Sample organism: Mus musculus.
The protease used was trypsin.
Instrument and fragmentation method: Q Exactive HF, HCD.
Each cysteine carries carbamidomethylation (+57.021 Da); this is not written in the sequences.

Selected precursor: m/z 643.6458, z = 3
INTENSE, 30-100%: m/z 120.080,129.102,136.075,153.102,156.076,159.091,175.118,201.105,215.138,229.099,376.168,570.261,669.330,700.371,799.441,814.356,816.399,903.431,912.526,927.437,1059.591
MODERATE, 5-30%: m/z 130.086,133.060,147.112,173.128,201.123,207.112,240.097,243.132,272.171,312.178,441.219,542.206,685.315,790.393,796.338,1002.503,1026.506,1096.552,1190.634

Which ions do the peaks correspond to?
175.118 [y1 +R], 312.178 [y2 +H], 441.219 [y3 +E], 570.261 [y4 +E], 669.330 [y5 +V], 816.399 [y6 +F], 903.431 [y7 +S], 1002.503 [y8 +V], 685.315 [b6], 814.356 [b7 +E], 927.437 [b8 +I], 1026.506 [b9 +V], 796.338 [b7-H2O], 215.138 [internal EI-CO], 243.132 [internal EI], 120.080 [imm F]

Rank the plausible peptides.
KPNSEEEIVSFVEEHR
P(correct): 99%

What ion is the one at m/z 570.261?
That's y4 at m/z 570.261, in other words the last 4 residues (EEHR), charge 1+.

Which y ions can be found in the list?
y1, y2, y3, y4, y5, y6, y7 and y8.